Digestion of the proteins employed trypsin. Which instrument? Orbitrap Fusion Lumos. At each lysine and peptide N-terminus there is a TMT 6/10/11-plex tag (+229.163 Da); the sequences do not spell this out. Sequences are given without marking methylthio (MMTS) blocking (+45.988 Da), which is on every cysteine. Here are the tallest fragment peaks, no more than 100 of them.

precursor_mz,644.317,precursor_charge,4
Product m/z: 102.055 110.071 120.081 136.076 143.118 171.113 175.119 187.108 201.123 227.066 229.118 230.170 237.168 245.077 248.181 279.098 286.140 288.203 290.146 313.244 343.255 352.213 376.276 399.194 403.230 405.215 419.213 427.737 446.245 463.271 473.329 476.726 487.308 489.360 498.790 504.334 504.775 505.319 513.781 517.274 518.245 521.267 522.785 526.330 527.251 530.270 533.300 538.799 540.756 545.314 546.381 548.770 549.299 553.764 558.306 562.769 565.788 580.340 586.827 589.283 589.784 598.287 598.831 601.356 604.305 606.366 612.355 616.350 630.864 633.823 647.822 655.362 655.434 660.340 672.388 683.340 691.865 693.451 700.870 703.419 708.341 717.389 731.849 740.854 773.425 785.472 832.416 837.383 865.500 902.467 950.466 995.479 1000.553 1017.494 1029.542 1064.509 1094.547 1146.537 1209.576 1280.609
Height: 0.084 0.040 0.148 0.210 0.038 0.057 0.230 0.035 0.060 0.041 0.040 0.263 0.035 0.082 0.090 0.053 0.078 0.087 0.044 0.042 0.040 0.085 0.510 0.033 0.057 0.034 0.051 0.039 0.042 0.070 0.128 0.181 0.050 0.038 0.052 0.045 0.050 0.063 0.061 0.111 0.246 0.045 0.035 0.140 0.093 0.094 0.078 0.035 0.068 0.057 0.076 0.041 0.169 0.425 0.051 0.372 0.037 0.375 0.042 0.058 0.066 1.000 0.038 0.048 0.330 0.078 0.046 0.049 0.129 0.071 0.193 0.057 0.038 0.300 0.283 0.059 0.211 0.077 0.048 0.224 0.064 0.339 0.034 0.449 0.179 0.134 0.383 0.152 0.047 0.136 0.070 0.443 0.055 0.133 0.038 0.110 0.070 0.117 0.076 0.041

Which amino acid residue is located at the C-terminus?
Arginine (R).

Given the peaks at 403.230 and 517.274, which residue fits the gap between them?
The separation is 114.044, consistent with asparagine (N) at residue mass 114.043.

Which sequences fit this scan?
RGT[Phospho]GGVDTAAVADVYDISNIDR (confidence 98%)

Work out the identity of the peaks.
b10 2+ 598.287
b13 2+ 740.854
y8 995.479
b9-H2O 2+ 553.764
y7 832.416
b9 2+ 562.769
y6 717.389
y5 604.305
whole tag 230.170
b8-H2O 2+ 518.245
y1 175.119
b13-H3PO4 2+ 691.865
imm(Y) 136.076
b11 2+ 647.822
b7 2+ 476.726
b10-H3PO4 2+ 549.299
b3-H3PO4 526.330
y20-H3PO4 2+ 1017.494
y4 517.274
b8 2+ 527.251
int VAD 286.140
y10 1209.576
y9 1094.547
b10-H2O 2+ isotope 589.784
b9-H3PO4 2+ 513.781
int IS 201.123
b12 2+ 683.340
b10-H2O 2+ 589.283
y3 403.230
int AV 171.113
int YD 279.098
b6 2+ 419.213
y2 290.146
y11 1280.609
int DI 229.118
b7-H3PO4 2+ 427.737
int AV-CO 143.118
b11-H3PO4 2+ 598.831
b13-H2O 2+ 731.849

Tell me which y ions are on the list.
y1, y2, y3, y4, y5, y6, y7, y8, y9, y10 and y11.

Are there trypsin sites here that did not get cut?
missed=1; after R1.